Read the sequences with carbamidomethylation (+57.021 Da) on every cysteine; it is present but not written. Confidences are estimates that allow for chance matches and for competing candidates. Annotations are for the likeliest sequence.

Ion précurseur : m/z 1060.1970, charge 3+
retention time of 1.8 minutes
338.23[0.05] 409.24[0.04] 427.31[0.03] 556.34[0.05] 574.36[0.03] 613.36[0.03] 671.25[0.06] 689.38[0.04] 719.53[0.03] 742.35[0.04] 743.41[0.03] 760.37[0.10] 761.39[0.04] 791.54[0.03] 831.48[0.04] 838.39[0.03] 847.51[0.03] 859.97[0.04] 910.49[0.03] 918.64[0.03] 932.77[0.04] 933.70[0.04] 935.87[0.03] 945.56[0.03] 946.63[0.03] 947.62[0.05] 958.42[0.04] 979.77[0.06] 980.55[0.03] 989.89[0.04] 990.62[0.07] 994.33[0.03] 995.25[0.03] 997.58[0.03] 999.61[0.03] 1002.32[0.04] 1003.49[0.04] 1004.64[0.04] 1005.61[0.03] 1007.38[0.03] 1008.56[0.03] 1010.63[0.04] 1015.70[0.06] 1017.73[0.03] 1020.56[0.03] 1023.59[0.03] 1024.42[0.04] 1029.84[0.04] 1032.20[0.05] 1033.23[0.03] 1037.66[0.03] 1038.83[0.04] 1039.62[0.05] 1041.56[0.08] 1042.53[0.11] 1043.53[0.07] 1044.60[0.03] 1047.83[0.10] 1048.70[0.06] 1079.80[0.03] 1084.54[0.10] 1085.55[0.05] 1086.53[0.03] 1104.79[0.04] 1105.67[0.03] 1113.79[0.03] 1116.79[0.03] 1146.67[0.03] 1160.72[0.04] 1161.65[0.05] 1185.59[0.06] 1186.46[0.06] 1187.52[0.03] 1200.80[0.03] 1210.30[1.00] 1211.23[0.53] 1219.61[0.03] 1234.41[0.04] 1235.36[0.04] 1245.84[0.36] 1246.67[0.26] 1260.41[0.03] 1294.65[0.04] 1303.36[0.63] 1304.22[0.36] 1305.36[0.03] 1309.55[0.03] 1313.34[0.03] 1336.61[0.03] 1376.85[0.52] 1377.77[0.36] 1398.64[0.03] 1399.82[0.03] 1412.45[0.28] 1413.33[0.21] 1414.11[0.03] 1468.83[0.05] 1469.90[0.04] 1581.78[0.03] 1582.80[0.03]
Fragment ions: y10 (1084.54), y11 +T (1185.59), y15 (1581.78), y16^2+ +H (859.97), y21^2+ (1161.65), y22^2+ +P (1210.30), y23^2+ +A (1245.84), y24^2+ +D (1303.36), y25^2+ +F (1376.85), y26^2+ +A (1412.45), y27^2+ +L (1468.83), b4 (427.31), b5 +F (574.36), b6 +D (689.38), b7 +A (760.37), b3-H2O (338.23), b4-H2O (409.24), b5-H2O (556.34), y19^2+ or b19^2+ (1047.83), b7 isotope (761.39), y15 isotope (1582.80)
Assignment: ELLAFDAPDLDLFHPAEVTPDEAIELAAR 99%
Modifications: none
Calculated monoisotopic mass: 3177.5870 Da
Share of listed intensity explained: 44%
Bonds covered: 11 of 28
Residues whose order the peaks leave open: E1-L2, D9-F13, P15-V18, P20-R29

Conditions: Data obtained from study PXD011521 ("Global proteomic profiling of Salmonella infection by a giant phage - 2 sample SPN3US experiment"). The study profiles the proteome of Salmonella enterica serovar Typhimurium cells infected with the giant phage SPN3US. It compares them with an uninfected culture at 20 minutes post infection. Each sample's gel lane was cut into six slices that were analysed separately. The protein sample was treated with trypsin for digestion. Instrument used: LTQ Orbitrap Velos. Expect fragment mass errors of up to 0.5 m/z.